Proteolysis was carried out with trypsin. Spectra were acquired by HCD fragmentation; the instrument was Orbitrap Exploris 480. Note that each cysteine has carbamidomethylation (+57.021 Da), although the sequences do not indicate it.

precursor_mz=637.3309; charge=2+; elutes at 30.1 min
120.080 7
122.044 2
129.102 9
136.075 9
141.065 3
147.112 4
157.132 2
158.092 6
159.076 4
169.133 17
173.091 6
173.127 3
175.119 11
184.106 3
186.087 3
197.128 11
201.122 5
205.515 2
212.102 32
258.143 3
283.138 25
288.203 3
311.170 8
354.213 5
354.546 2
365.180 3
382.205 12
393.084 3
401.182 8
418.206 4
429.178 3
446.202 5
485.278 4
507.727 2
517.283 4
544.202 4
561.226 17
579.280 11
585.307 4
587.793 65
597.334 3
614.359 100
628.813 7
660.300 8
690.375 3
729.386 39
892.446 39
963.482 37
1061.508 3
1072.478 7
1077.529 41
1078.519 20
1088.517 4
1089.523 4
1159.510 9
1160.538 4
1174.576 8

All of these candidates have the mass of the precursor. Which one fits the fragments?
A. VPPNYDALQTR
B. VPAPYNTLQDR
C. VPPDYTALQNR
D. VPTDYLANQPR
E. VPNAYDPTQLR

Option E. Matched b and y fragment ions: 5 for A, 6 for B, 5 for C, 6 for D and 13 for E.

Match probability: 99%
Peaks accounted for:
- immonium Y, 136.08
- y1-NH3, 158.09
- a2, 169.13
- y1, 175.12
- internal PN-CO, 184.11
- internal NA, 186.09
- b2, 197.13
- internal PN, 212.10
- internal PNA, 283.14
- y2, 288.20
- b3, 311.17
- a4, 354.21
- b4-NH3, 365.18
- b4, 382.21
- internal PNAY, 446.20
- internal PNAYD, 561.23
- y10-NH3 2+, 579.28
- y10 2+, 587.79
- y5-NH3, 597.33
- y5, 614.36
- prec-NH3 2+, 628.81
- b6, 660.30
- y6, 729.39
- y7, 892.45
- y8, 963.48
- y9, 1077.53
- y10, 1174.58